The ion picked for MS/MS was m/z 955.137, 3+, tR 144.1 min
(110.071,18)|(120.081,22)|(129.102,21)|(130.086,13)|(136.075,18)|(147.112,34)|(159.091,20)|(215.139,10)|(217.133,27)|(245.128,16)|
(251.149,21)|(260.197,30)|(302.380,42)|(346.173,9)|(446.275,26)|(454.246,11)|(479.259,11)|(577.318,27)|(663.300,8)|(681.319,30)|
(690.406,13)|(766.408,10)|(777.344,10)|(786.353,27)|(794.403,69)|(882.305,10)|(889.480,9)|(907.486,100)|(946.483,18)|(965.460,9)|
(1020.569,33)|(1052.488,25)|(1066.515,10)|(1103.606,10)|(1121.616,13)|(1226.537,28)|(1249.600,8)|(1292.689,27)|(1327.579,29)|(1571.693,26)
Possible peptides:
  HLDLSDLILTGNPFTC[Propionamide]SC[Carbamidomethyl]DIMWLK, 0.90
Mods: propionamide on C16 and carbamidomethylation on C18 | Chemical formula: C127H199N31O38S3 | Bonds covered: 18 of 23
Annotated peaks: 110.071 -> imm H | 120.081 -> imm F | 129.102 -> y1-H2O | 130.086 -> y1-NH3 | 147.112 -> y1 | 159.091 -> imm W | 215.139 -> int LT | 217.133 -> int PF-CO | 245.128 -> int PF | 251.149 -> b2 | 260.197 -> y2 | 346.173 -> int PFT | 446.275 -> y3 | 454.246 -> b8++ | 479.259 -> b4 | 577.318 -> y4 | 681.319 -> b6 | 690.406 -> y5 | 766.408 -> a7 | 777.344 -> y12-H2O++ | 786.353 -> y12++ | 794.403 -> b7 | 889.480 -> b8-H2O | 907.486 -> b8 | 965.460 -> y7 | 1020.569 -> b9 | 1052.488 -> y8 | 1103.606 -> b10-H2O | 1121.616 -> b10 | 1226.537 -> y9 | 1249.600 -> y21++ | 1292.689 -> b12 | 1327.579 -> y10 | 1571.693 -> y12

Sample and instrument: The study's record names Mus musculus and Rattus norvegicus. Experimental condition: material: brain membrane fraction; treatment: none (input membranes); method: Q Exactive HF-X, HCD top25. For digestion, trypsin was used. The data were collected using HCD fragmentation.